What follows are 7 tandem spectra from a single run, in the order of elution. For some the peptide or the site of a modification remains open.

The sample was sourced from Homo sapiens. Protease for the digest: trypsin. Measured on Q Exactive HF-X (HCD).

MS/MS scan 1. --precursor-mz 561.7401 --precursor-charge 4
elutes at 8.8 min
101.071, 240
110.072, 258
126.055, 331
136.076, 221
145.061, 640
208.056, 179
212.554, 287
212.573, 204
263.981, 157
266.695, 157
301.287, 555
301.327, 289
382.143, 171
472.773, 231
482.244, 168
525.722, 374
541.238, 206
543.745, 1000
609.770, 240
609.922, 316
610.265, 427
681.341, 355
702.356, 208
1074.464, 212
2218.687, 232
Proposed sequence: SGSGQSSGYSQHGSGSSHSSGYR (possible, 60%)
Observed mass: 2242.931 Da
Identified fragments: y4 482.24, y11++ 541.24, y12++ +H 609.77, y18+++ 609.92, y21++++ +SGQ 525.72, b2 +SG 145.06, imm Q 101.07, imm H 110.07, imm Y 136.08

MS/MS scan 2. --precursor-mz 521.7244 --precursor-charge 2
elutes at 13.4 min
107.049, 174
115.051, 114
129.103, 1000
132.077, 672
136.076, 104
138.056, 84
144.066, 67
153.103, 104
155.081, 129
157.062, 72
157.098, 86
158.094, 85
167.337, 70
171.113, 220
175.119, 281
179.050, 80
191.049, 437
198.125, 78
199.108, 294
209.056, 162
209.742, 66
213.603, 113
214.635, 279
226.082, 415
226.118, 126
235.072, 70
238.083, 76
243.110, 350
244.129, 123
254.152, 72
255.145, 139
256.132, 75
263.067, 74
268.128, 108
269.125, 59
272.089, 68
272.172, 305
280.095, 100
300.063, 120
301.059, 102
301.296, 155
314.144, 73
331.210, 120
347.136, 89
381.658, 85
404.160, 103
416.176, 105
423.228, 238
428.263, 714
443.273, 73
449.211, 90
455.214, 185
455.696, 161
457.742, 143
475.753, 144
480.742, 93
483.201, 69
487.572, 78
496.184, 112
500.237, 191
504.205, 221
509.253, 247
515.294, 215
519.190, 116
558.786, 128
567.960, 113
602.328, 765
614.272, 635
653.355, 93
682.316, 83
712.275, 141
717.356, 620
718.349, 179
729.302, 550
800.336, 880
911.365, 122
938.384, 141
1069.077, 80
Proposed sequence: no confident match
Observed mass: 1041.434 Da

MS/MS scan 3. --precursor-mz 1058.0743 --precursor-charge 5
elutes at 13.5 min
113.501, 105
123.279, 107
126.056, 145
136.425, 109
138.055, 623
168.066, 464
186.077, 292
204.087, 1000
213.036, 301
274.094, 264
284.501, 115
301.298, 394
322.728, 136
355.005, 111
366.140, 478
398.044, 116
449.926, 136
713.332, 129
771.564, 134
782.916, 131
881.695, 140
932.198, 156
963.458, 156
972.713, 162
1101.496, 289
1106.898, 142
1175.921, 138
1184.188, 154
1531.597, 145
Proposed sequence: no peptide assigned
Observed mass: 5285.335 Da

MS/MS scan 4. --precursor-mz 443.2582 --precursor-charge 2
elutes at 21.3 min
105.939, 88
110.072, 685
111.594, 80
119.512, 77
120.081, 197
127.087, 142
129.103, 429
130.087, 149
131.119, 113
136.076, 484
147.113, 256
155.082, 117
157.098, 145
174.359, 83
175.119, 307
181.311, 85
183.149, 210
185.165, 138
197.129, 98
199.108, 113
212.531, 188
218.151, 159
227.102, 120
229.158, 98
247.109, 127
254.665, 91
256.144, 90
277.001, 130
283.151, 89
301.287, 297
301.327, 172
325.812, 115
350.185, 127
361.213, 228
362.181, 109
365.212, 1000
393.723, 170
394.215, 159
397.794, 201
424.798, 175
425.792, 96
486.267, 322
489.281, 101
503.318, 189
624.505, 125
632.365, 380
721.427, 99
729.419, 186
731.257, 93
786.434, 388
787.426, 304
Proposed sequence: VGPESVVAK (probable, 95%)
Modified residues: none
Chemical formula: C39H68N10O13
Matched intensity: 34%
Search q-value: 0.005
Protein: Tenascin-X (TNXB, P22105)
Observed mass: 884.502 Da
Identified fragments: y1 +K 147.11, y2 +A 218.15, y5 +SVV 503.32, y6 +E 632.37, y7 +P 729.42, y7++ 365.21, y8 +G 786.43, y8++ 393.72, b2 +VG 157.10, y1-NH3 130.09, a2 129.10

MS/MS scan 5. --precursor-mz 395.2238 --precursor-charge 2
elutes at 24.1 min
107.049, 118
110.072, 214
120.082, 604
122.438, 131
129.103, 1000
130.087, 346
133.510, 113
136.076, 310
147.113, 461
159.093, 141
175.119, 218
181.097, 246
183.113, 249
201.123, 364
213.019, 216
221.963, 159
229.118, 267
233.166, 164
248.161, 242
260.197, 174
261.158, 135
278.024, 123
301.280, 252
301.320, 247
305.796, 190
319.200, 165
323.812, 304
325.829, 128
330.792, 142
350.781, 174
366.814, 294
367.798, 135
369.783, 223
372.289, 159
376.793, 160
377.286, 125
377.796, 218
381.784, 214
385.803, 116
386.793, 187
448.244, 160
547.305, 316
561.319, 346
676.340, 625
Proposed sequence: LDLEATK (probable, 90%)
Modified residues: none
Chemical formula: C34H60N8O13
Matched intensity: 37%
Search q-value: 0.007
Protein: Myocilin (MYOC, Q99972)
Observed mass: 788.433 Da
Identified fragments: y1 +K 147.11, y2 +T 248.16, y3 +A 319.20, y4 +E 448.24, y5 +L 561.32, y6 +D 676.34, b2 +LD 229.12, y1-H2O 129.10, y1-NH3 130.09, a2 201.12

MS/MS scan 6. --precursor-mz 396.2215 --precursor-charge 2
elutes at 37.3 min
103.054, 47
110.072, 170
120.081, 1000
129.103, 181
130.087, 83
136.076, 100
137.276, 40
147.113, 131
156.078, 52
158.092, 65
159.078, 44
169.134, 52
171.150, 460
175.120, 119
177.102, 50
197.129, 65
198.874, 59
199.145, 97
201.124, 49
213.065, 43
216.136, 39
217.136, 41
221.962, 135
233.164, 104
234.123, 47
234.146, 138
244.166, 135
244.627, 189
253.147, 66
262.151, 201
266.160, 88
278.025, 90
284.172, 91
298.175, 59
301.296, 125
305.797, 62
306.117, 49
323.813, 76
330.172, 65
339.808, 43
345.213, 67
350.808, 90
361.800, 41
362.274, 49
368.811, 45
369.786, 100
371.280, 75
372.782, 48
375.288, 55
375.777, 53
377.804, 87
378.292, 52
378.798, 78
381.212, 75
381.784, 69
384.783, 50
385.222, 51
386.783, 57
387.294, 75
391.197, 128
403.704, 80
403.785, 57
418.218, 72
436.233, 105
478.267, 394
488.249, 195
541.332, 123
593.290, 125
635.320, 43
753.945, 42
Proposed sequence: VVDPFSK (probable, 85%)
Modified residues: none
Chemical formula: C37H58N8O11
Matched intensity: 37%
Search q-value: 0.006
Protein: Small ribosomal subunit protein eS1 (RPS3A, P61247)
Observed mass: 790.428 Da
Identified fragments: y1 +K 147.11, y2 +S 234.15, y3 +F 381.21, y4 +P 478.27, y5 +D 593.29, b2 +VV 199.15, y1-H2O 129.10, y1-NH3 130.09, y2-H2O 216.14, a2 171.15, imm F 120.08

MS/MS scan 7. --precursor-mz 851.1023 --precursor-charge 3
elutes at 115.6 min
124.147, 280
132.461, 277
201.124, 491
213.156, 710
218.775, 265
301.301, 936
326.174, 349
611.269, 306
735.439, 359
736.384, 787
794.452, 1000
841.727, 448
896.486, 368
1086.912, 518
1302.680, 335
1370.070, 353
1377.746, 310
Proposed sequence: unknown
Observed mass: 2550.285 Da